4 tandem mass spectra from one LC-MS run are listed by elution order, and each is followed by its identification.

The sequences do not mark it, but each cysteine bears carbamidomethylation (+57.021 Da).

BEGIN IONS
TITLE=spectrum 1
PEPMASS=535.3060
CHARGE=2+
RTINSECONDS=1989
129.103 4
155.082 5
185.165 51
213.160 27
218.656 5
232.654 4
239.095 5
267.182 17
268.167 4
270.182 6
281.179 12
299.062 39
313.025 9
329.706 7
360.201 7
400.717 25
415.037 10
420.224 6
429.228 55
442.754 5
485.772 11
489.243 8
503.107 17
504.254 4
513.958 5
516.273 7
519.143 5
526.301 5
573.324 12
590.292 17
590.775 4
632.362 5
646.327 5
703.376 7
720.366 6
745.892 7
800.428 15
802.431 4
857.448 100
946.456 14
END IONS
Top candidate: VIGPLTEGQR (high, 99%)
Precursor error: +4.4 ppm; Protein match: Conserved oligomeric Golgi complex subunit 5 (COG5, Q9UP83); Taxon: Homo sapiens; Observed mass: 1068.597 Da; Order taken from the database: G8-R10
Identified fragments: 155.082: internal-GP | 185.165: a2 | 213.160: b2 | 268.167: internal-IGP | 270.182: b3 | 360.201: y3 | 400.717: y7++ | 420.224: y8-H2O++ | 429.228: y8++ | 485.772: y9++ | 489.243: y4 | 526.301: precursor-H2O++ | 590.292: y5 | 703.376: y6 | 800.428: y7 | 857.448: y8

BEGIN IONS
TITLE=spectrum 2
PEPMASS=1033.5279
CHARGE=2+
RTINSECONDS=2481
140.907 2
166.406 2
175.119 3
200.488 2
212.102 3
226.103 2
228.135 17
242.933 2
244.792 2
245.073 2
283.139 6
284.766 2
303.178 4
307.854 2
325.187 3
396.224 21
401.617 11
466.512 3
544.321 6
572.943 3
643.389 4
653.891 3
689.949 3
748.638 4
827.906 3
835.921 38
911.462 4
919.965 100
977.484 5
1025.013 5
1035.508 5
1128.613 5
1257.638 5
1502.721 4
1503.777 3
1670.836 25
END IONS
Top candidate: INPAPANMEGGGGSVAVAGLGAR (fairly high, 90%)
Precursor error: +1.8 ppm; Protein match: Conserved oligomeric Golgi complex subunit 5 (COG5, Q9UP83); Taxon: Homo sapiens; Observed mass: 2065.041 Da; Order taken from the database: I1-N2, P5-E9, G10-A16, A18-L20, G21-A22
Identified fragments: 175.119: y1 | 212.102: internal-NP | 228.135: b2 | 283.139: internal-NPA | 303.178: y3 | 325.187: b3 | 396.224: b4 | 544.321: y6 | 643.389: y7 | 835.921: y19++ | 919.965: y21++ | 1025.013: precursor-NH3++ | 1128.613: y14 | 1670.836: y19

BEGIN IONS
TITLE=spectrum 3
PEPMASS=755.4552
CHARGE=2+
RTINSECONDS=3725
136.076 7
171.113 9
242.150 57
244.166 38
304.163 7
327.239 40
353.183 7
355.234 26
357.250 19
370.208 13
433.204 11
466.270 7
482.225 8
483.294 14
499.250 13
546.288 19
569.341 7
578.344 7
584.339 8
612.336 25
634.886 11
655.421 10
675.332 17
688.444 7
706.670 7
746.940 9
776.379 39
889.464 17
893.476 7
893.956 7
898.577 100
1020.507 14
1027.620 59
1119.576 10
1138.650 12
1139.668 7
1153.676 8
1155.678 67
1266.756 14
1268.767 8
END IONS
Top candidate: IGAIQEPLAFILPK (high, 99%)
Precursor error: -0.5 ppm; Protein match: Conserved oligomeric Golgi complex subunit 8 (COG8, Q96MW5); Taxon: Homo sapiens; Observed mass: 1508.896 Da; Order taken from the database: I1-G2, P7-L8, A9-I11, P13-K14
Identified fragments: 171.113: b2 | 242.150: b3 | 244.166: y2 | 327.239: a4 | 355.234: b4 | 357.250: y3 | 370.208: internal-GAIQ | 466.270: b5-NH3 | 483.294: b5 | 569.341: y10-H2O++ | 578.344: y10++ | 584.339: a6 | 612.336: b6 | 634.886: y11++ | 655.421: internal-PLAFIL | 688.444: y6 | 746.940: precursor-NH3++ | 898.577: y8 | 1027.620: y9 | 1138.650: y10-NH3 | 1155.678: y10 | 1266.756: b12 | 1268.767: y11

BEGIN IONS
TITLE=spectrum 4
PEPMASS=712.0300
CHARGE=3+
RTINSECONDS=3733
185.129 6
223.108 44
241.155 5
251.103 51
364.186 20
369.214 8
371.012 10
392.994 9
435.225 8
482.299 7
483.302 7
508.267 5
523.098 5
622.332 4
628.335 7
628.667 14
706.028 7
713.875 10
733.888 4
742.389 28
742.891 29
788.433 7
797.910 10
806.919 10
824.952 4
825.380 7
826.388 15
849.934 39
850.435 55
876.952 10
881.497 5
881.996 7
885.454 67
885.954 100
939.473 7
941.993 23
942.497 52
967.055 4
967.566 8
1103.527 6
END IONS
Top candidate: SYIASQGPLLHTIEDFWR picked at isotope +1 (fairly high, 90%)
Protein match: Receptor-type tyrosine-protein phosphatase alpha (PTPRA, P18433); Taxon: Homo sapiens; Observed mass: 2133.068 Da (M+1 peak); Order taken from the database: S1-Y2, S5-Q6, P8-L10, H11-D15, F16-R18
Identified fragments: 185.129: internal-IA | 223.108: a2 | 251.103: b2 | 364.186: b3 | 435.225: b4 | 508.267: y3 | 628.335: y16+++ | 628.667: y16+++ isotope | 706.028: precursor-NH3+++ | 713.875: y11++ | 742.389: y12++ | 742.891: y12++ isotope | 797.910: y13-NH3++ | 849.934: y14++ | 850.435: y14++ isotope | 885.454: y15++ | 885.954: y15++ isotope | 941.993: y16++ | 942.497: y16++ isotope | 1103.527: y8

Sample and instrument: Species: Homo sapiens. The data were collected using HCD fragmentation.